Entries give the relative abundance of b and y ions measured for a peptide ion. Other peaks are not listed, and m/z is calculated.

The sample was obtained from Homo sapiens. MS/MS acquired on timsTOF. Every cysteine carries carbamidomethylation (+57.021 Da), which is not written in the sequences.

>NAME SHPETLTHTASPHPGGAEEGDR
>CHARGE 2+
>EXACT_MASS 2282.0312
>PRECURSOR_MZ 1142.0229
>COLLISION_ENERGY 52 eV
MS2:
#1 347.167 = 100 <y3>
#2 552.241 = 80 <b5>
#3 665.325 = 61 <b6>
#4 766.373 = 51 <b7>
#5 887.385 = 52 <y9>
#6 903.432 = 25 <b8>
#7 1004.480 = 37 <b9>
#8 1024.444 = 61 <y10>
#9 1075.517 = 97 <b10>
#10 1121.497 = 83 <y11>
#11 1162.549 = 72 <b11>
#12 1208.529 = 39 <y12>
#13 1279.566 = 70 <y13>
#14 1380.614 = 57 <y14>

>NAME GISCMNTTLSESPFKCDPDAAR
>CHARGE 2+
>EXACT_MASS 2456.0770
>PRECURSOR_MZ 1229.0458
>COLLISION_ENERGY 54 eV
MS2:
#1 317.193 = 63 <y3>
#2 529.273 = 100 <y5>
#3 644.300 = 22 <y6>
#4 764.307 = 35 <b7>
#5 804.331 = 59 <y7>
#6 865.354 = 54 <b8>
#7 1176.547 = 35 <y10>
#8 1263.579 = 33 <y11>

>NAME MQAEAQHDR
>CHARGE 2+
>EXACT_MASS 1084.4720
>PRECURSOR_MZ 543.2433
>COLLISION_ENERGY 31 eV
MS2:
#1 260.106 = 72 <b2>
#2 427.205 = 100 <y3>
#3 555.263 = 27 <y4>
#4 626.300 = 88 <y5>
#5 755.343 = 37 <y6>
#6 826.380 = 92 <y7>
#7 954.439 = 28 <y8>

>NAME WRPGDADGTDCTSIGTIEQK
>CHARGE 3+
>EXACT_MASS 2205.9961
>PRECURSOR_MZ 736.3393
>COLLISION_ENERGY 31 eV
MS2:
#1 275.171 = 31 <y2>
#2 343.188 = 62 <b2>
#3 399.680 = 44 <b7++>
#4 404.214 = 43 <y3>
#5 478.715 = 100 <b9++>
#6 517.298 = 37 <y4>
#7 536.228 = 34 <b10++>
#8 568.784 = 9 <y10++>
#9 616.243 = 60 <b11++>
#10 618.346 = 43 <y5>
#11 666.767 = 27 <b12++>
#12 675.367 = 100 <y6>
#13 676.822 = 70 <y12++>
#14 683.326 = 26 <b6>
#15 710.283 = 32 <b13++>
#16 766.825 = 55 <b14++>
#17 788.451 = 37 <y7>
#18 798.353 = 7 <b7>
#19 845.860 = 44 <b16++>
#20 855.374 = 30 <b8>
#21 875.483 = 34 <y8>
#22 932.915 = 14 <y18++>
#23 956.422 = 25 <b9>
#24 966.923 = 19 <b18++>
#25 976.531 = 32 <y9>
#26 1030.953 = 25 <b19++>
#27 1071.449 = 34 <b10>
#28 1136.562 = 28 <y10>
#29 1251.589 = 14 <y11>
#30 1352.636 = 15 <y12>

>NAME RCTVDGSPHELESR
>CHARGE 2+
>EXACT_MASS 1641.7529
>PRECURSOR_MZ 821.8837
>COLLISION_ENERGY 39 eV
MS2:
#1 632.282 = 56 <b5>
#2 770.379 = 68 <y6>
#3 867.432 = 100 <y7>
#4 1010.447 = 68 <b9>
#5 1011.485 = 35 <y9>
#6 1139.490 = 48 <b10>

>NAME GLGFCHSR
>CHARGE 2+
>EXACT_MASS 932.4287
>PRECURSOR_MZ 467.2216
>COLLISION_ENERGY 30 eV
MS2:
#1 228.134 = 18 <b3>
#2 262.151 = 20 <y2>
#3 375.203 = 10 <b4>
#4 399.210 = 29 <y3>
#5 559.241 = 100 <y4>
#6 672.292 = 5 <b6>
#7 706.309 = 25 <y5>
#8 763.330 = 77 <y6>
#9 876.414 = 10 <y7>

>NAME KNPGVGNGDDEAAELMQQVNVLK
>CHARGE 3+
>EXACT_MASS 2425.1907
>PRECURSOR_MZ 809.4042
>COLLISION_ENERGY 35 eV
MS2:
#1 260.197 = 70 <y2>
#2 473.308 = 30 <y4>
#3 496.288 = 52 <b5>
#4 572.377 = 52 <y5>
#5 636.853 = 10 <y11++>
#6 700.435 = 100 <y6>
#7 828.494 = 42 <y7>
#8 959.534 = 69 <y8>
#9 1072.618 = 72 <y9>

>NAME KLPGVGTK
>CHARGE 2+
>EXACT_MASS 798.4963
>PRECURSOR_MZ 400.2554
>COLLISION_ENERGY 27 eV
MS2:
#1 305.182 = 63 <y3>
#2 461.272 = 42 <y5>
#3 495.329 = 56 <b5>
#4 558.325 = 100 <y6>
#5 671.409 = 65 <y7>

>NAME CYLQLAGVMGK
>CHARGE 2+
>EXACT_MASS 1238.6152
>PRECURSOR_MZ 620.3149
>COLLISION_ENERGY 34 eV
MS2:
#1 324.101 = 76 <b2>
#2 434.243 = 55 <y4>
#3 437.185 = 98 <b3>
#4 562.302 = 62 <y6>
#5 565.244 = 56 <b4>
#6 675.386 = 35 <y7>
#7 678.328 = 31 <b5>
#8 749.365 = 51 <b6>
#9 803.444 = 100 <y8>
#10 806.387 = 42 <b7>
#11 916.528 = 66 <y9>

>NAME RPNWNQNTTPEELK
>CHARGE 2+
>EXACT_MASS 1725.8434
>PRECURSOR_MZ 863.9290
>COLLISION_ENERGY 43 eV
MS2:
#1 254.161 = 10 <b2>
#2 260.197 = 70 <y2>
#3 368.204 = 17 <b3>
#4 389.239 = 33 <y3>
#5 518.282 = 100 <y4>
#6 554.283 = 14 <b4>
#7 615.335 = 32 <y5>
#8 668.326 = 29 <b5>
#9 1112.523 = 29 <b9>

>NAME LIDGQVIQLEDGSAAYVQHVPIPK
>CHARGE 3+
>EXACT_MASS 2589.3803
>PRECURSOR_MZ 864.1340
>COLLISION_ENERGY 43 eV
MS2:
#1 244.166 = 52 <y2>
#2 342.202 = 53 <b3>
#3 357.250 = 76 <y3>
#4 454.302 = 100 <y4>
#5 527.282 = 51 <b5>
#6 540.814 = 93 <y9++>
#7 553.371 = 64 <y5>
#8 576.332 = 83 <y10++>
#9 611.851 = 77 <y11++>
#10 626.351 = 45 <b6>
#11 690.430 = 28 <y6>
#12 739.435 = 11 <b7>
#13 741.391 = 71 <y14++>
#14 805.912 = 49 <y15++>
#15 818.488 = 58 <y7>
#16 862.454 = 95 <y16++>
#17 867.493 = 50 <b8>
#18 917.557 = 52 <y8>
#19 926.484 = 86 <y17++>
#20 980.578 = 39 <b9>
#21 983.026 = 94 <y18++>
#22 1032.560 = 85 <y19++>
#23 1080.620 = 36 <y9>
#24 1125.100 = 94 <y21++>
#25 1151.657 = 54 <y10>
#26 1182.613 = 33 <y22++>
#27 1222.694 = 69 <y11>
#28 1239.155 = 49 <y23++>
#29 1309.726 = 77 <y12>
#30 1366.748 = 75 <y13>
#31 1368.701 = 43 <b13>
#32 1481.775 = 31 <y14>

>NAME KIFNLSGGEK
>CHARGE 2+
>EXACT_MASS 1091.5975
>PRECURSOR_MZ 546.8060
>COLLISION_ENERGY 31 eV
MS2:
#1 390.198 = 33 <y4>
#2 477.230 = 31 <y5>
#3 590.314 = 21 <y6>
#4 616.382 = 17 <b5>
#5 703.414 = 14 <b6>
#6 704.357 = 33 <y7>
#7 817.457 = 15 <b8>
#8 851.426 = 100 <y8>
#9 946.499 = 45 <b9>
#10 964.510 = 31 <y9>

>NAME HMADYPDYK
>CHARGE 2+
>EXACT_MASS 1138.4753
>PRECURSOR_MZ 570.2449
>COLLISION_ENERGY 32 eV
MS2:
#1 269.107 = 100 <b2>
#2 310.176 = 61 <y2>
#3 425.203 = 43 <y3>
#4 455.171 = 40 <b4>
#5 522.256 = 80 <y4>
#6 618.234 = 95 <b5>
#7 685.319 = 69 <y5>
#8 800.346 = 37 <y6>
#9 830.314 = 68 <b7>
#10 871.383 = 69 <y7>
#11 993.377 = 32 <b8>
#12 1002.424 = 78 <y8>